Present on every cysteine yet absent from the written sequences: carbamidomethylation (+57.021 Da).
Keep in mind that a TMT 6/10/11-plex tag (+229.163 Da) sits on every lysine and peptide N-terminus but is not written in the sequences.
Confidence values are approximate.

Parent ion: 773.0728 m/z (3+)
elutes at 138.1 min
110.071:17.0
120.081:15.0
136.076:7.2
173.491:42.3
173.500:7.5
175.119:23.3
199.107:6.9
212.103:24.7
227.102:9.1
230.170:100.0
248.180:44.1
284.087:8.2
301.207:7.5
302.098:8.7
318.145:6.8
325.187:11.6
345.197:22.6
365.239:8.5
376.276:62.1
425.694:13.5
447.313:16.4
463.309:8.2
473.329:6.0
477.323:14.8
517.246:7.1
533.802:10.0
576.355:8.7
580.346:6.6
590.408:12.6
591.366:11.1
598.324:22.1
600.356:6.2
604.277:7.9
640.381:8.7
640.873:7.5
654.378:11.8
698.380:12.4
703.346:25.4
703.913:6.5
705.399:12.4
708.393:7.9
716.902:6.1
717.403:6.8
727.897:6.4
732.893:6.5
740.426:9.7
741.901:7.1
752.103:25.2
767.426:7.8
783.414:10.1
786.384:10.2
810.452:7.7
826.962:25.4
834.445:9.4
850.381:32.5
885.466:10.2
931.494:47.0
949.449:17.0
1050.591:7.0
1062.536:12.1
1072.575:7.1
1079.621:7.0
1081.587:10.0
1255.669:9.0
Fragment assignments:
376.276	y1
447.313	y2
576.355	y3
705.399	y4
834.445	y5
931.494	y6
1255.669	y9
345.197	b1
517.246	b3
604.277	b4
703.346	b5
850.381	b6
949.449	b7
1062.536	b8
786.384	b6-64
325.187	int. LPN
230.170	whole tag
Candidate peptides: {"N(+0.98)GDSVM(+15.99)VLPNIPEEEAK": "near certain"}
PTMs: deamidation on N1 and oxidation on M6
Elemental formula: C94[13C]8H167N21[15N]2O35S
Monoisotopic mass: 2316.1925 Da
Error: +1.8 ppm
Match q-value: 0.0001
Neutral mass: 2316.197 Da
Order not shown by the fragments: G2-D3, P9-I11

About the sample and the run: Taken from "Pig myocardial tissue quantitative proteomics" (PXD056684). In terms of species, the sample is from Sus scrofa domesticus. The sample: strain: Large White; material: myocardial tissue. The protease here was trypsin. Fragment spectra were generated by HCD and measured on Orbitrap Fusion.